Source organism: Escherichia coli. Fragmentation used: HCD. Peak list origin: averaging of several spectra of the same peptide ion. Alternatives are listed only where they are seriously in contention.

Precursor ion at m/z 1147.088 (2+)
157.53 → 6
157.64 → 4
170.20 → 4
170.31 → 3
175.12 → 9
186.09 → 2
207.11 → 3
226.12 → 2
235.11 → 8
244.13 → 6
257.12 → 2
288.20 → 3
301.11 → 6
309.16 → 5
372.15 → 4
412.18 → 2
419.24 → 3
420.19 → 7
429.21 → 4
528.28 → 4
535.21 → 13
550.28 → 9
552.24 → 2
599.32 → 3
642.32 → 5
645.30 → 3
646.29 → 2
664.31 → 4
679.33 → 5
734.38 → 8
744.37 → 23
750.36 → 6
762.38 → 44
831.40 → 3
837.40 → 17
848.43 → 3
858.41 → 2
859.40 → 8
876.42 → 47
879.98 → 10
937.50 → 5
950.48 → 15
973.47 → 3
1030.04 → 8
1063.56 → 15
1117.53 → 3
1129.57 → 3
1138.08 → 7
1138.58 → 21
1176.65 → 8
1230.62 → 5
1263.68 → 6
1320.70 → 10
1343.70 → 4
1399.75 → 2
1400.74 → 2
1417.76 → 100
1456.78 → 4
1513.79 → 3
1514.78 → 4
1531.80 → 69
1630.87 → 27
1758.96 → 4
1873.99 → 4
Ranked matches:
1. YAGQDKVNPGSIILSAEMMLR (prob. 0.99)
PTMs: none
Source protein: Isocitrate dehydrogenase [NADP] (icd, P08200)
Residues: 345-365
Organism: Escherichia coli
Order taken from the database: Y1-A2, G3-Q4
Annotated peaks:
157.53 → 6 "?"
157.64 → 4 "?"
170.20 → 4 "?"
170.31 → 3 "?"
175.12 → 9 "y1"
186.09 → 2 "internal GQ"
207.11 → 3 "a2"
226.12 → 2 "?"
235.11 → 8 "b2"
244.13 → 6 "internal DK"
257.12 → 2 "internal AGQ"
288.20 → 3 "y2"
301.11 → 6 "internal GQD"
309.16 → 5 "?"
372.15 → 4 "internal AGQD"
412.18 → 2 "?"
419.24 → 3 "y3"
420.19 → 7 "b4"
429.21 → 4 "internal GQDK"
528.28 → 4 "?"
535.21 → 13 "b5"
550.28 → 9 "y4"
552.24 → 2 "?"
599.32 → 3 "?"
642.32 → 5 "?"
645.30 → 3 "b6-H2O"
646.29 → 2 "b6-NH3"
664.31 → 4 "?"
679.33 → 5 "y5"
734.38 → 8 "a7"
744.37 → 23 "b7-H2O"
750.36 → 6 "y6"
762.38 → 44 "b7"
831.40 → 3 "?"
837.40 → 17 "y7"
848.43 → 3 "a8"
858.41 → 2 "b8-H2O"
859.40 → 8 "b8-NH3"
876.42 → 47 "b8"
879.98 → 10 "y16²⁺"
937.50 → 5 "y17²⁺"
950.48 → 15 "y8"
973.47 → 3 "b9"
1030.04 → 8 "y19²⁺"
1063.56 → 15 "y9"
1117.53 → 3 "b11"
1129.57 → 3 "?"
1138.08 → 7 "p-H2O²⁺"
1138.58 → 21 "p-NH3²⁺"
1176.65 → 8 "y10"
1230.62 → 5 "b12"
1263.68 → 6 "y11"
1320.70 → 10 "y12"
1343.70 → 4 "b13"
1399.75 → 2 "y13-H2O"
1400.74 → 2 "y13-NH3"
1417.76 → 100 "y13"
1456.78 → 4 "b14"
1513.79 → 3 "y14-H2O"
1514.78 → 4 "y14-NH3"
1531.80 → 69 "y14"
1630.87 → 27 "y15"
1758.96 → 4 "y16"
1873.99 → 4 "y17"